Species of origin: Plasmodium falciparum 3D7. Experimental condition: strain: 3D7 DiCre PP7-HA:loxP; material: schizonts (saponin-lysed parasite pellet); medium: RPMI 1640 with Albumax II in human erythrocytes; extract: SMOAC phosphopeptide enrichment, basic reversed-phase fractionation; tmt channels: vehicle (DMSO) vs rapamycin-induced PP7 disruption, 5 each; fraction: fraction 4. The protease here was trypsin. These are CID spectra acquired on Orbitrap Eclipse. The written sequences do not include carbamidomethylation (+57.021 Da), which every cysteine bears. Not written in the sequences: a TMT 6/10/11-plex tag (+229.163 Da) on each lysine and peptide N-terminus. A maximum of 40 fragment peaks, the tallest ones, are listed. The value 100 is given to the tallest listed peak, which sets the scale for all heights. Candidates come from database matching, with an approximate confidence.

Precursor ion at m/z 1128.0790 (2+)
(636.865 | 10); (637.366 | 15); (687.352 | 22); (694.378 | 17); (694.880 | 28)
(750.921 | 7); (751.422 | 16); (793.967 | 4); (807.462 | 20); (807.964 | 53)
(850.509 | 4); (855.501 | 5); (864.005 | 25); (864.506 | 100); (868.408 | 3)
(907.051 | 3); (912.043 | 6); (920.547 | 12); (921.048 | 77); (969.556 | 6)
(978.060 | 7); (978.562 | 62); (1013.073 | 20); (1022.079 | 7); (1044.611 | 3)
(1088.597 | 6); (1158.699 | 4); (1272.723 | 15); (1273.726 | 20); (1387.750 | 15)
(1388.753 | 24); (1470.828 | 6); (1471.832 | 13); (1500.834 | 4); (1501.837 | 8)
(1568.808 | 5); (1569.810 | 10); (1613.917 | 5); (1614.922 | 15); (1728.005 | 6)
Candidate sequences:
  ENVDKLDDLLLIDS(ph)D (0.99)
Modifications: phosphorylation on S14
Formula: C89[13C]8H162N19[15N]2O37P
Calculated monoisotopic mass: 2254.1387 Da
Cleavages seen: 9 of 14
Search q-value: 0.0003
Organism: Plasmodium falciparum
Precursor neutral mass: 2254.143 Da
Matched peaks:
868.408: y7
1568.808: y11
687.352: b4
1044.611: b5
1272.723: b7
636.865: b7 2+
1387.750: b8
694.378: b8 2+
1500.834: b9
750.921: b9 2+
1613.917: b10
807.462: b10 2+
864.005: b11 2+
920.547: b12 2+
978.060: b13 2+
1470.828: y11-H3PO4
969.556: b13-NH3 2+
637.366: b7 2+ isotope
694.880: b8 2+ isotope
1273.726: b7 isotope
1388.753: b8 isotope